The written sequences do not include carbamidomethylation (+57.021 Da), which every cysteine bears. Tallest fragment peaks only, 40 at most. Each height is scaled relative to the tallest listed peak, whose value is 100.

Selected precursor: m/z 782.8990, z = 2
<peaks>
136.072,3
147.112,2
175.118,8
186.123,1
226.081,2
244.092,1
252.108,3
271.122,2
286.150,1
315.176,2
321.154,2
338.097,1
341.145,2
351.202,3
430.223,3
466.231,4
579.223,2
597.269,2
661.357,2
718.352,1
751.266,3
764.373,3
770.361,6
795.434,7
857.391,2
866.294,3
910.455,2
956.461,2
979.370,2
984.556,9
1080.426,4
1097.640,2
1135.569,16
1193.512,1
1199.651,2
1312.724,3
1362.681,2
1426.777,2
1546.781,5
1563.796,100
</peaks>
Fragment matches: 175.12: y1, 795.43: y7, 910.46: y8, 1135.57: y10, 430.22: b4, 770.36: b7, 857.39: b8, 956.46: b9, 321.15: y2-NH3, 341.15: int. PQD
Candidate: AAMRPQDSVISAYR 0.90
Mods: none
Theoretical neutral mass: 1563.7828 Da
Precursor mass error: +0.4 ppm
Intensity explained: 22%
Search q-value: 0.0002
Protein match: Dehydrogenase E1 component domain-containing protein (g.38466, A0A1B6FFJ8)
Position in protein: 107-120
Neutral mass: 1563.783 Da
Order not fixed by the main ion series: A1-R4, P5-Q6, I10-Y13

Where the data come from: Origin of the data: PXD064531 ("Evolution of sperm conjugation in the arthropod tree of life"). Protease: trypsin. Instrument of acquisition: Orbitrap Fusion Lumos.